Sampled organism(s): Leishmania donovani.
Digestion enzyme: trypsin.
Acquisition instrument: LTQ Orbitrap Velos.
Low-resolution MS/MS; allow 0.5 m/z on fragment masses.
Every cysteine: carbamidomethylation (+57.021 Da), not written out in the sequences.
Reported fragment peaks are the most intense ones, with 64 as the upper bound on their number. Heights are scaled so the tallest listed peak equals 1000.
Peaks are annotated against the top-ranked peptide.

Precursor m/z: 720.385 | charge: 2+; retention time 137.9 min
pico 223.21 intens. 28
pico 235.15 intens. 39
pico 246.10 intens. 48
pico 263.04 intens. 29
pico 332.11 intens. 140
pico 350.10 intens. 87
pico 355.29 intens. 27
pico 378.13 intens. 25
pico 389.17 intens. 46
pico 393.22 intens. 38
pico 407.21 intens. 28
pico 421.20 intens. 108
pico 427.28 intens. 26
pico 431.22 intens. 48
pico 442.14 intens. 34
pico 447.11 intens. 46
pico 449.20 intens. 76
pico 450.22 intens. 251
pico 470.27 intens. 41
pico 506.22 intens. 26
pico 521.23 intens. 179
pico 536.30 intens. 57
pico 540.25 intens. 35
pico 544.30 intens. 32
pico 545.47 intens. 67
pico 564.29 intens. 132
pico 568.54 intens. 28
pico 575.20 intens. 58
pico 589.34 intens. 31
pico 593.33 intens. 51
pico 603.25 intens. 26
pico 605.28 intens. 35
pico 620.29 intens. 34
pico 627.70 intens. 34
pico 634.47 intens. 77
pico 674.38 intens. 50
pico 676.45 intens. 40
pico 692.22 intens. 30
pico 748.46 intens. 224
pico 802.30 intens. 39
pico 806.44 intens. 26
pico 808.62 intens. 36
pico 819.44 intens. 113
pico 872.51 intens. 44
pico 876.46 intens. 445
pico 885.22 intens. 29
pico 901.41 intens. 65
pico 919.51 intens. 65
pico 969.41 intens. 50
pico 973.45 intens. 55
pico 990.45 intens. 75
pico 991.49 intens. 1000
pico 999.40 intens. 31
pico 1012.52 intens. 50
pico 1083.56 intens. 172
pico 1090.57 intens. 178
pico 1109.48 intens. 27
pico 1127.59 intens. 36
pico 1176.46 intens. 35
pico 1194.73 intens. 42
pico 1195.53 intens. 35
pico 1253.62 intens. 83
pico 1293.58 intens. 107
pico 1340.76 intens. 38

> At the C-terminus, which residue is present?
That is lysine (K).

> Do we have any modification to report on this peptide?
No, there is none to report.

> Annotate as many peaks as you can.
y2 +VK at 246.10; y3 +F at 393.22; y4 +G at 450.22; y5 +A at 521.23; y6 +I at 634.47; y7 +N at 748.46; y8 +A at 819.44; y9 +G at 876.46; y10 +D at 991.49; y11 +V at 1090.57; y12 +Y at 1253.62; y13 +S at 1340.76; b3 +VSY at 350.10; b4 +V at 449.20; b5 +D at 564.29; b7 +GA at 692.22; b8 +N at 806.44; b9 +I at 919.51; b10 +A at 990.45; b13 +GFV at 1293.58; b3-H2O at 332.11; b4-H2O at 431.22; b6-H2O at 603.25; b7-H2O at 674.38; b9-H2O at 901.41; b12-H2O at 1176.46; a4 at 421.20; a5 at 536.30; a6 at 593.33

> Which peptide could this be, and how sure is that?
VSYVDGANIAGFVK (very strong)

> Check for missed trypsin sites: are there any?
None present.

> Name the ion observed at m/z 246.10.
Assignment for m/z 246.10: y2, i.e. the last 2 residues (VK), charge 1+.

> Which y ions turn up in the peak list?
y2, y3, y4, y5, y6, y7, y8, y9, y10, y11, y12 and y13.